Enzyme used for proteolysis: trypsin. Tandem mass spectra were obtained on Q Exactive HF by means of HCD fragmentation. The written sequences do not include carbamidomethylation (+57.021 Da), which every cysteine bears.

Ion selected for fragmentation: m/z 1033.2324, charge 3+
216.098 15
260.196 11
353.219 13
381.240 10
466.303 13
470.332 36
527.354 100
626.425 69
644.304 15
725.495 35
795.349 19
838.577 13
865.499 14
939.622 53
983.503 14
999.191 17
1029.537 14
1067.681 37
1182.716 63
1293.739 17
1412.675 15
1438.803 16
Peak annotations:
216.098: internal SQ
260.196: y2
353.219: internal PLAA
466.303: internal PLAAL
470.332: y4
527.354: y5
626.425: y6
725.495: y7
838.577: y8
939.622: y9
1067.681: y11
1182.716: y12
1293.739: y13-NH3
Sequences that fit:
* VYDTSSQPLAALLTQAQQDGATLVVGPLLK (confidence 90%)
PTMs: none
Molecular formula: C138H229N35O45
Calculated mass: 3096.6707 Da
Precursor mass error: +1.5 ppm
Intensity explained: 78%
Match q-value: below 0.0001